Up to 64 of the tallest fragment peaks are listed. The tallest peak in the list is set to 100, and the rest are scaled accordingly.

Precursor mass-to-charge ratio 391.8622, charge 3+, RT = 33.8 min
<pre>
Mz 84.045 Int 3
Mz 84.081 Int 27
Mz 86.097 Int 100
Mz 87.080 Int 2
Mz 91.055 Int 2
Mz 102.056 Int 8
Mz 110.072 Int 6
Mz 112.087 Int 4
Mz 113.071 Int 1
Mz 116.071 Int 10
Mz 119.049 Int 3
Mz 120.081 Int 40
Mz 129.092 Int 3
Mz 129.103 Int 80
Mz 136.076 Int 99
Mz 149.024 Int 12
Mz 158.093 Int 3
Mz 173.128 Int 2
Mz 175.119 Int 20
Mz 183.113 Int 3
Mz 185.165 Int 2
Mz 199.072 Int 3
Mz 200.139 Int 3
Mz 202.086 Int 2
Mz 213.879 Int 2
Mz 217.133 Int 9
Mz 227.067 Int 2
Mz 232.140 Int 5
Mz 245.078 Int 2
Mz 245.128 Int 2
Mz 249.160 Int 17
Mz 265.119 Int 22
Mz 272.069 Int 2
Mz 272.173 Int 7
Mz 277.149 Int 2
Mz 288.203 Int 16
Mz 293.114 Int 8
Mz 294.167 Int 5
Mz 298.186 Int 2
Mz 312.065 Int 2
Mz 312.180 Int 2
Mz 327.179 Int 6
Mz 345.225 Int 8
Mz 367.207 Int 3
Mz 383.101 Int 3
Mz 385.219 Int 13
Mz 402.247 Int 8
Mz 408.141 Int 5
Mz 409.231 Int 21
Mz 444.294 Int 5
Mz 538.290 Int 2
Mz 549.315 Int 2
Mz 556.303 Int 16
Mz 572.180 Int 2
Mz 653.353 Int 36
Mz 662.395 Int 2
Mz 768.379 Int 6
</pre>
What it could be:
* LYEDPFHRP: 99%
Modified residues: none
Chemical formula: C55H76N14O15
Calculated mass: 1172.5615 Da
Precursor error: +2.8 ppm
Bond coverage: 6 of 8
Precursor neutral mass: 1172.565 Da
Stretches of unproven order: L1-E3
Labelled peaks: 84.045 is imm(E-H2O), 86.097 is imm(L/I), 102.056 is imm(E), 110.072 is imm(H), 112.087 is imm(R-NH3), 116.071 is y1, 120.081 is imm(F), 136.076 is imm(Y), 217.133 is internal-PF-CO, 227.067 is internal-ED-H2O, 245.078 is internal-ED, 245.128 is internal-PF, 249.160 is a2, 265.119 is internal-YE-CO, 272.173 is y2, 293.114 is internal-YE, 294.167 is internal-HR, 327.179 is y5^2+, 408.141 is internal-YED, 409.231 is y3, 538.290 is y4-H2O, 556.303 is y4, 653.353 is y5, 768.379 is y6

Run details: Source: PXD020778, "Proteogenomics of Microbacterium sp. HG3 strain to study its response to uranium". Sampled organism(s): Microbacterium sp. Recorded for this sample: strain: HG3. The proteins were cleaved with trypsin. Recorded on Q Exactive HF.